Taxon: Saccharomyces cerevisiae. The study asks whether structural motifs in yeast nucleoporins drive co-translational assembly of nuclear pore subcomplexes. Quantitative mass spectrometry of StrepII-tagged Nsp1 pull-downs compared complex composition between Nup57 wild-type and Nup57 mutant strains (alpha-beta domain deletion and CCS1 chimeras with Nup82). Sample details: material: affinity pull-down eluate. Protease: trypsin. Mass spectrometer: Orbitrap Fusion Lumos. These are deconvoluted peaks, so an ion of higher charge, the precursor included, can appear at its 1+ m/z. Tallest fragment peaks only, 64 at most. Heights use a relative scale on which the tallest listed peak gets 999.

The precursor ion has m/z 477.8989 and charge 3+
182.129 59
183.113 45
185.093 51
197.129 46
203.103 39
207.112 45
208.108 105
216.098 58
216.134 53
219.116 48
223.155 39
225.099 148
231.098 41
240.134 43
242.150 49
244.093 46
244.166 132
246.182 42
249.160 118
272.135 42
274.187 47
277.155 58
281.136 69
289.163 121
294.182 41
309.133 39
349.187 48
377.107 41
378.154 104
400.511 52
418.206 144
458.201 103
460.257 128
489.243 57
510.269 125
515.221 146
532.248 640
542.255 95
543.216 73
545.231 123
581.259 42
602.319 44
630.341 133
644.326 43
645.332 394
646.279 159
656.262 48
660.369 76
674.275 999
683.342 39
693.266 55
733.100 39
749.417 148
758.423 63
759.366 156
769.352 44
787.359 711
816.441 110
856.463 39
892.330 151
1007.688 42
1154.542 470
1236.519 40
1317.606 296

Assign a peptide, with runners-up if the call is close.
{"ARDDSELLNENR": 0.99}

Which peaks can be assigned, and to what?
674.28 = b6 | 787.36 = b7 | 532.25 = y4 | 645.33 = y5 | 646.28 = a6 | 759.37 = a7 | 515.22 = y4-NH3 | 418.21 = y3 | 545.23 = b5 | 289.16 = y2 | 458.20 = b4 | 758.42 = y6 | 216.10 = NE-CO internal | 656.26 = b6-H2O | 244.09 = NE internal | 769.35 = b7-H2O | 272.14 = y2-NH3

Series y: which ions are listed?
y2, y3, y4, y5 and y6.

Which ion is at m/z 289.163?
The peak at m/z 289.163 is the ion y2, which here means the last 2 residues (NR), charge 1+.

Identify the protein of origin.
Protein GIS3 (GIS3, Q12418), residues 113 to 124.